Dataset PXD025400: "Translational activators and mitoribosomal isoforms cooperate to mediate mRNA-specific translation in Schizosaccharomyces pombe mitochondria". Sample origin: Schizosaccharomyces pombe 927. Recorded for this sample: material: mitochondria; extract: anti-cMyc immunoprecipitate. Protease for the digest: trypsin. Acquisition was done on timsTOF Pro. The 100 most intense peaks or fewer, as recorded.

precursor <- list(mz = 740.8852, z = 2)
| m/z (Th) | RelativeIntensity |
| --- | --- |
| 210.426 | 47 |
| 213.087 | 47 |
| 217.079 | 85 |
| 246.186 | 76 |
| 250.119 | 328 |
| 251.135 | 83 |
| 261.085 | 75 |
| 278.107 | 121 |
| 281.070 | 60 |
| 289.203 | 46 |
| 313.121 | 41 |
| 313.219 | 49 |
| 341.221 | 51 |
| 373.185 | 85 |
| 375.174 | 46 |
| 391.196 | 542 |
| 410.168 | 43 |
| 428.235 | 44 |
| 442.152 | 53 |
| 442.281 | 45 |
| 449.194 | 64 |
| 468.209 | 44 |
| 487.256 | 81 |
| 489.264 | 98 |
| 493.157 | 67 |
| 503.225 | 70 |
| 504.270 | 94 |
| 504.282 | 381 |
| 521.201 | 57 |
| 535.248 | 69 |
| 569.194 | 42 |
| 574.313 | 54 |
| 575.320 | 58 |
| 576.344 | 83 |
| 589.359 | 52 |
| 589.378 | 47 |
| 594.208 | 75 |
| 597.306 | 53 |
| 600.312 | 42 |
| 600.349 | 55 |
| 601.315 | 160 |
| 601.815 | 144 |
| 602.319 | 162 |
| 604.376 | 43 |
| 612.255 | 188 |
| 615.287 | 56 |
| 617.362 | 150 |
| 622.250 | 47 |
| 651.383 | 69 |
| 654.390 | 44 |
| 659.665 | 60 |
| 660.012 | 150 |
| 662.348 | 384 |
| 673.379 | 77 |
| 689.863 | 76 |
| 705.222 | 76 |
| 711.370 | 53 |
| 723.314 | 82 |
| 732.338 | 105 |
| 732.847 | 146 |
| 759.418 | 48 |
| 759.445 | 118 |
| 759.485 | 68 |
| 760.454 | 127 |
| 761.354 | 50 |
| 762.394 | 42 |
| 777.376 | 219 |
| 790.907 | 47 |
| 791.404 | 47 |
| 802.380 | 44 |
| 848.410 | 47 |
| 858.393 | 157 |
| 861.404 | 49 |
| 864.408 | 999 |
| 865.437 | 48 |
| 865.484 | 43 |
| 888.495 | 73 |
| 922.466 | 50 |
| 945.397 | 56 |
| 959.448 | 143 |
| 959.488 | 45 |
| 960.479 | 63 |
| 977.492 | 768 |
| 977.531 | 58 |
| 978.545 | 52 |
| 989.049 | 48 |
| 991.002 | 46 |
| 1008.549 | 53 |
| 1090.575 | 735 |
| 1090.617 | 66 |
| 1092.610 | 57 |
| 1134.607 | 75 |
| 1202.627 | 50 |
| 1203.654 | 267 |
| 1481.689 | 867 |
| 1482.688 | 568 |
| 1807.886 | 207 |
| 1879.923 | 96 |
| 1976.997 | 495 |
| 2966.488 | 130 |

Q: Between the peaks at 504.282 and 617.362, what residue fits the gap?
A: The match is leucine or isoleucine (L/I): gap 113.080, residue mass 113.084.

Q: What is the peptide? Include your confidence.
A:
#1 NYILLSDSTGEIR (0.99)

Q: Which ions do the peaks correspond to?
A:
- a2, 250.119
- b2-NH3, 261.085
- b3-H2O, 373.185
- b3, 391.196
- b4-NH3, 487.256
- b4, 504.282
- y5, 575.320
- b5, 617.362
- y6, 662.348
- y7, 777.376
- y8, 864.408
- y9-H2O, 959.488
- y9, 977.492
- y10, 1090.575
- y11, 1203.654

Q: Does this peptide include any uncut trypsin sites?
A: No missed cleavages.